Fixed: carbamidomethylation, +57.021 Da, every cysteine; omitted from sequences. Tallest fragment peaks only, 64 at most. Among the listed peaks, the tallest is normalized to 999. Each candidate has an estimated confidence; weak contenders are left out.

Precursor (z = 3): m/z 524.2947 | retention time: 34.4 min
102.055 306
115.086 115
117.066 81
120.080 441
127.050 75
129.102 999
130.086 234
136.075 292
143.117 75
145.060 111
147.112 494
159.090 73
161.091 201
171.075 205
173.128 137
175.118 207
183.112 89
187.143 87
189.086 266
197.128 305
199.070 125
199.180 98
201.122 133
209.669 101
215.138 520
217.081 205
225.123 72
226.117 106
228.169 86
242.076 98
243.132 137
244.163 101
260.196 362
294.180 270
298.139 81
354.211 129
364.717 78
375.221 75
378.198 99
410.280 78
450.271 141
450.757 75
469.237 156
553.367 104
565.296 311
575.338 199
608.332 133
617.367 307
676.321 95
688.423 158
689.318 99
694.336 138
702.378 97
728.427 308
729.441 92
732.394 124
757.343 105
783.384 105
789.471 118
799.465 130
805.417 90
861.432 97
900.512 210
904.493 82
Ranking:
- ELLDTVTAPQKN[Deamidated]LK 98%
Mods: deamidation on N12 | Formula: C69H119N17O24 | Monoisotopic mass: 1569.8614 Da | Mass error: +0.6 ppm | Backbone bonds with an ion: 8 of 13 | Organism: Homo sapiens | Order not fixed by the main ion series: E1-L2, D4-V6, P9-K11
Fragment ions:
  147.112 y1
  260.196 y2
  375.221 y3
  728.427 y6
  364.717 y6^2
  799.465 y7
  900.512 y8
  450.757 y8^2
  608.332 y11^2
  243.132 b2
  129.102 y1-18
  130.086 y1-17
  225.123 b2-18
  102.055 a1
  215.138 a2
  354.211 internal-PQK
  469.237 internal-PQKN[Deamidated]

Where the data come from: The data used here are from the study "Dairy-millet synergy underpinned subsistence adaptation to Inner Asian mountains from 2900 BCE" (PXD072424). The biological material was derived from Homo sapiens. Conditions of this sample: material: dental calculus; extract: EDTA demineralization, FASP tryptic digest. Digestion: trypsin. Measured on Q Exactive HF.